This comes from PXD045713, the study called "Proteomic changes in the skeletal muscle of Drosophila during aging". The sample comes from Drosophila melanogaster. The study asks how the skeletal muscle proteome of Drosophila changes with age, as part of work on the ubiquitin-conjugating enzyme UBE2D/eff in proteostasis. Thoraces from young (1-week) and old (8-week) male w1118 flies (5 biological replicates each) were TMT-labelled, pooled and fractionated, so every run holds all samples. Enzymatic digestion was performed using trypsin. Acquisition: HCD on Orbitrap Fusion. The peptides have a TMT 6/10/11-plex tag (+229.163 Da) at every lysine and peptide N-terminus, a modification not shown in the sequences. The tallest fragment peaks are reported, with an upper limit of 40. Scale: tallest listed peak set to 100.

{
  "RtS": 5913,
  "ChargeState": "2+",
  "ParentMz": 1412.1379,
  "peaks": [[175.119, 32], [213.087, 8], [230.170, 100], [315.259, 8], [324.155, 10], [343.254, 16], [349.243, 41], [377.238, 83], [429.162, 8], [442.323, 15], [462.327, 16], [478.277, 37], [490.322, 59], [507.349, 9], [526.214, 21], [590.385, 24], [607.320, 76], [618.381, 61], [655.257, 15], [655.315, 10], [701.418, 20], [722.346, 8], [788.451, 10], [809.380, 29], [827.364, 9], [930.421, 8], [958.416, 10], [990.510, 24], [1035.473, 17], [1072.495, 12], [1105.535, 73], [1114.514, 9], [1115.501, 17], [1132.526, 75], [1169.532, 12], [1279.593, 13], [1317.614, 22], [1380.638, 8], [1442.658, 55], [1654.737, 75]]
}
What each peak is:
| m/z | ion |
|---|---|
| 175.119 | y1 +R |
| 478.277 | y4 +FGV |
| 607.320 | y5 +E |
| 722.346 | y6 +D |
| 809.380 | y7 +S |
| 1035.473 | y9 +PE |
| 1132.526 | y10 +P |
| 1279.593 | y11 +F |
| 1442.658 | y12 +Y |
| 1654.737 | y14 +PD |
| 377.238 | b1 +F |
| 490.322 | b2 +L |
| 618.381 | b3 +Q |
| 1169.532 | b8 |
| 1114.514 | y10-H2O |
| 1115.501 | y10-NH3 |
| 701.418 | b4-CH4SO |
| 788.451 | b5-CH4SO |
| 990.510 | b7-CH4SO |
| 1105.535 | b8-CH4SO |
| 1317.614 | b10-CH4SO |
| 349.243 | a1 |
| 462.327 | a2 |
| 590.385 | a3 |
| 213.087 | internal DP |
| 324.155 | internal PPE |
| 429.162 | internal PESD |
| 526.214 | internal PPESD |
| 655.257 | internal PPESDE |
| 230.170 | cleaved tag |
Peptide call: FLQM[Oxidation]SSDDPDYFPPESDEFGVR 99%
PTMs: oxidation on M4
Monoisotopic mass: 2822.2584 Da
Precursor mass error: +1.0 ppm
Bonds covered: 13 of 21
Neutral mass: 2822.261 Da
Residues the ladder does not order: M4-D8, P9-D10, P14-E15, F19-V21